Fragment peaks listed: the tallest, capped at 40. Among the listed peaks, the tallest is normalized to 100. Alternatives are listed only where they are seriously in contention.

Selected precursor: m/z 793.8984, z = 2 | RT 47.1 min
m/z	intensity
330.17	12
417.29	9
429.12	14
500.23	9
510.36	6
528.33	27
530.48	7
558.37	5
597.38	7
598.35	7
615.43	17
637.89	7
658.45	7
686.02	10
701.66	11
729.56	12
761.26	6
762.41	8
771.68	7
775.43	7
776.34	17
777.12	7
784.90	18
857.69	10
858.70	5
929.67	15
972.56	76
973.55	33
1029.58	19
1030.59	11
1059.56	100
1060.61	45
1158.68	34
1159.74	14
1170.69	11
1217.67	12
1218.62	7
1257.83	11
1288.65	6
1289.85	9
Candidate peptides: {"SEIVVSPEDDVELR": "90%"}
PTMs: none
Formula: C67H111N17O27
Precursor mass error: -0.8 ppm
Backbone bonds with an ion: 6 of 13
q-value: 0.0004
Order taken from the database: S1-E2, P7-V11, E12-R14
Peak labels: 1059.56 y(9); 972.56 y(8); 1060.61 y(9) isotope; 1158.68 y(10); 973.55 y(8) isotope; 528.33 b(5); 784.90 prec-H2O++; 615.43 b(6); 1159.74 y(10) isotope; 330.17 b(3); 1170.69 b(11); 1257.83 y(11); 686.02 y(12)++; 417.29 y(3); 598.35 b(6)-NH3; 597.38 b(6)-H2O; 530.48 y(9)++; 510.36 b(5)-H2O

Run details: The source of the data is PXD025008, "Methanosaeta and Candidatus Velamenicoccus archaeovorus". Recorded for this sample: run type: fraction series; organism: Methanosaeta and Candidatus Velamenicoccus archaeovorus (enrichment culture); material: cells; medium: methanogenic medium with limonene as carbon source; fraction: gel slice 01. Digest: trypsin. Spectra were recorded on LTQ Orbitrap Velos using CID fragmentation. Expect fragment mass errors of up to 0.5 m/z.